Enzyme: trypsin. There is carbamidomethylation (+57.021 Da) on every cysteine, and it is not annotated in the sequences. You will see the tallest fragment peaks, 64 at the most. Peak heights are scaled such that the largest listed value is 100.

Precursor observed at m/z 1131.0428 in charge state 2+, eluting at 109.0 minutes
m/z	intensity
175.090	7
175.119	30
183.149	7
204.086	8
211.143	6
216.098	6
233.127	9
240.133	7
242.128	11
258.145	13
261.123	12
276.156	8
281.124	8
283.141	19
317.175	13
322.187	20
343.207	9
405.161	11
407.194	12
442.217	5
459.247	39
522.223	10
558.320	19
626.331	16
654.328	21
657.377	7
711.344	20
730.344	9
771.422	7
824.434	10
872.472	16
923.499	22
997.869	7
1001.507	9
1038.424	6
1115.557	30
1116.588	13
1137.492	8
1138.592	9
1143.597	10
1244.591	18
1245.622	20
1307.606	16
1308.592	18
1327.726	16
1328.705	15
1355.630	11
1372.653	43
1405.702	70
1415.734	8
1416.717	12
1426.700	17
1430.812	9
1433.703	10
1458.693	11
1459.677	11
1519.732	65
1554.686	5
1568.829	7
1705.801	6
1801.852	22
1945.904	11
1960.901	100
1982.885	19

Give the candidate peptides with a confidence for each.
AMLSGPGQFQENETNVVHFR
Certainty: 99%

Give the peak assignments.
a2 at 175.090 | y1 at 175.119 | int LSG-H2O at 240.133 | int LSG at 258.145 | int PGQ at 283.141 | y2 at 322.187 | b5-H2O at 442.217 | y3 at 459.247 | y4 at 558.320 | y5 at 657.377 | y6 at 771.422 | y7 at 872.472 | y8 at 1001.507 | y9 at 1115.557 | y10 at 1244.591 | y11-NH3 at 1355.630 | y11 at 1372.653 | y12 at 1519.732 | y15 at 1801.852 | y17 at 1945.904

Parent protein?
Elongin-C (G4VL25), residues 50 to 69.